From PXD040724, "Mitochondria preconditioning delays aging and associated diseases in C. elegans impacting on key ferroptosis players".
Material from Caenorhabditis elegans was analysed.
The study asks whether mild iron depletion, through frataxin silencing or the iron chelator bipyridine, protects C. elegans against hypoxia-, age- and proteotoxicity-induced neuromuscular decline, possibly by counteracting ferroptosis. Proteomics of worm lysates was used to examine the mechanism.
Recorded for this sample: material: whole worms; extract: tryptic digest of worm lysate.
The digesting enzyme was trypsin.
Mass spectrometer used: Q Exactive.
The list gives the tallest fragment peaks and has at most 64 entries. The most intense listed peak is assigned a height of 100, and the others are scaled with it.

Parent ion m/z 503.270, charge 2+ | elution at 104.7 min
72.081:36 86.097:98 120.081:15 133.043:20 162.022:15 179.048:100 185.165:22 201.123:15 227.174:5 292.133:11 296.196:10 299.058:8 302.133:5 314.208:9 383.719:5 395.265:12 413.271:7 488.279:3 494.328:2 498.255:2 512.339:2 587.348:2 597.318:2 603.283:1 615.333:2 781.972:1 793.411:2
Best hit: LVTVVSDIC[Carbamidomethyl] (secure, 99%)
Modifications: carbamidomethylation on C9 | Formula: C43H76N10O15S | Calculated mass: 1004.5212 Da | Protein's organism: Caenorhabditis elegans | Neutral mass: 1004.525 Da
Marked peaks:
y1+	179.048
Imm-L/I	86.097
Imm-V	72.081
a2+	185.165
Imm-C(cam)	133.043
VT internal	201.123
b4-H2O+	395.265
y2+	292.133
b3-H2O+	296.196
b3+	314.208
VSD internal	302.133
b5-H2O+	494.328